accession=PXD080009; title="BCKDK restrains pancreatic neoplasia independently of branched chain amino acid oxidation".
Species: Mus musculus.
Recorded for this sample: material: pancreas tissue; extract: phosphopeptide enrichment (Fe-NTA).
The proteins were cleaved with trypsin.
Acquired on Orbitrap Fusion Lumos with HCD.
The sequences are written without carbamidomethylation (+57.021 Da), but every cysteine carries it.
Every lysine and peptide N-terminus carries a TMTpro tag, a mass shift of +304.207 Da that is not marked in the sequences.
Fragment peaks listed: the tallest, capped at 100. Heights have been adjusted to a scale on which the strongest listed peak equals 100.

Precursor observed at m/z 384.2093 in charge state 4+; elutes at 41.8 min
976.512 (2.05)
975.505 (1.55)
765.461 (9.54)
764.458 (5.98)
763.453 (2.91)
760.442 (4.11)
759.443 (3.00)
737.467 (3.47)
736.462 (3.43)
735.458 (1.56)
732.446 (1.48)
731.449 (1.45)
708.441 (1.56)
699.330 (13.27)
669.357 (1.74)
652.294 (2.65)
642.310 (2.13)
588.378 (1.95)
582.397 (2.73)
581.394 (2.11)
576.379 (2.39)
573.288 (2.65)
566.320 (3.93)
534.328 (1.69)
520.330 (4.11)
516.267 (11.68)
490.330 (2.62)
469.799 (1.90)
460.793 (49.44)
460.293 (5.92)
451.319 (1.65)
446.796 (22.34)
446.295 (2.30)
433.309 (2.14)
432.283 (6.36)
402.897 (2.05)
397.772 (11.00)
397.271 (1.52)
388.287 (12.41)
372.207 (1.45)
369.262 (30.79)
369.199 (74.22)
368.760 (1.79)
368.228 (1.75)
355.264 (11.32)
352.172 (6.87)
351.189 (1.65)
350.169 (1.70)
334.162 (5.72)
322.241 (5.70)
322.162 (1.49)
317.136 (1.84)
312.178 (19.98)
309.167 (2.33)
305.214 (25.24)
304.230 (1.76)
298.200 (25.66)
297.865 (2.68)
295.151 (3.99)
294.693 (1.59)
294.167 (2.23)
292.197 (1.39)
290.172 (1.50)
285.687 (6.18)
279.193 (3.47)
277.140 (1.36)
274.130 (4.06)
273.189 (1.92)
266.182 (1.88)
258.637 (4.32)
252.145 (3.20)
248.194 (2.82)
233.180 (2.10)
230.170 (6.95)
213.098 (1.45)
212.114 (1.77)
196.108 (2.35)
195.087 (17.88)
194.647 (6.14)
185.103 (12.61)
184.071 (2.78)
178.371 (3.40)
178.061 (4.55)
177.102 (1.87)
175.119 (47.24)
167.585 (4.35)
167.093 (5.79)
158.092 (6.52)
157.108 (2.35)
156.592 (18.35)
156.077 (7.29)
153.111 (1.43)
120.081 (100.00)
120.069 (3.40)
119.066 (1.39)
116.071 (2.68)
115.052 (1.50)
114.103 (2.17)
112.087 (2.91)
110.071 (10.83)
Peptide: KGS(+79.97)GFGHR - confident
PTMs: phosphorylation on S3; Molecular formula: C52[13C]14H107N16[15N]4O19P; Monoisotopic mass: 1532.8110 Da; Mass error: -1.9 ppm; Intensity explained: 65%; Bonds covered: 7 of 7; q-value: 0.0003; From protein: Gap junction beta-1 protein (Gjb1, P28230); Position in protein: 231-238; Measured neutral mass: 1532.808 Da
Fragment assignments:
110.071 H immonium
112.087 R-NH3 immonium
120.081 F immonium
156.592 y2^2
157.108 y1-H2O
158.092 y1-NH3
167.093 GH-CO internal
175.119 y1
185.103 y3^2
195.087 GH internal
258.637 y4^2
294.167 y2-H2O
295.151 y2-NH3
305.214 whole tag
312.178 y2
350.169 y7-H3PO4^2
351.189 y3-H2O
352.172 y3-NH3
369.199 y3
369.262 b1^2
397.772 b2^2
432.283 b3-H3PO4^2
460.793 b4-H3PO4^2
516.267 y4
534.328 b5-H3PO4^2
573.288 y5
642.310 y6-H3PO4
699.330 y7-H3PO4